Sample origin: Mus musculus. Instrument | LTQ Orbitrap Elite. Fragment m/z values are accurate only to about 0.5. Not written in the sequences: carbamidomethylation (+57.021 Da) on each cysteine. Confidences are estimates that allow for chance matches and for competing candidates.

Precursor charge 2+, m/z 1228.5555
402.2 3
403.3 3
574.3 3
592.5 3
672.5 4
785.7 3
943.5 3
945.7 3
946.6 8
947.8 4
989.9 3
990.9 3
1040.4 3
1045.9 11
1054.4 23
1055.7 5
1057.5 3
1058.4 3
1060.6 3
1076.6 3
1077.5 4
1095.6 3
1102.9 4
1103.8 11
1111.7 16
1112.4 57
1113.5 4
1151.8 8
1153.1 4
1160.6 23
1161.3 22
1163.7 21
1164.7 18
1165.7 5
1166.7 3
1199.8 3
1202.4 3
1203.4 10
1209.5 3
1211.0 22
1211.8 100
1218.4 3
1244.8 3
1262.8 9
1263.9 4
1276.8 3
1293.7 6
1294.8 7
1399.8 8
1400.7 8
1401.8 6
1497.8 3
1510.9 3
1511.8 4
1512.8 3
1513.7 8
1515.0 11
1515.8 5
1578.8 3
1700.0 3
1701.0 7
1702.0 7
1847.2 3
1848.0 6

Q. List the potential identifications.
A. HPDEMFWNHVSMCIVNGGGIR
Estimated probability: 99%

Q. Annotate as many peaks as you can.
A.
y4+	402.2
y7+	672.5
y8+	785.7
y9+	945.7
y10+	1076.6
y11+	1163.7
y12+	1262.8
y13+	1399.8
y14+	1513.7
y15+	1700.0
y16+	1847.2
y18++	1054.4
y19++	1111.7
b7+	943.5
b8+	1057.5
b10+	1293.7
b12+	1511.8
y12-H2O+	1244.8
b5-H2O+	592.5
b8-NH3+	1040.4
b10-NH3+	1276.8
y11+ 13C	1164.7
y12+ 13C	1263.9
y13+ 13C	1400.7
b12+ 13C	1512.8

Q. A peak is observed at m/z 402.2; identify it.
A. The m/z 402.2 peak is y4+, meaning the last 4 residues (GGIR), charge 1+.

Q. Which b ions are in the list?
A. b7, b8, b10 and b12.

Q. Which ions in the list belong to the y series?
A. y4, y7, y8, y9, y10, y11, y12, y13, y14, y15, y16, y18 and y19.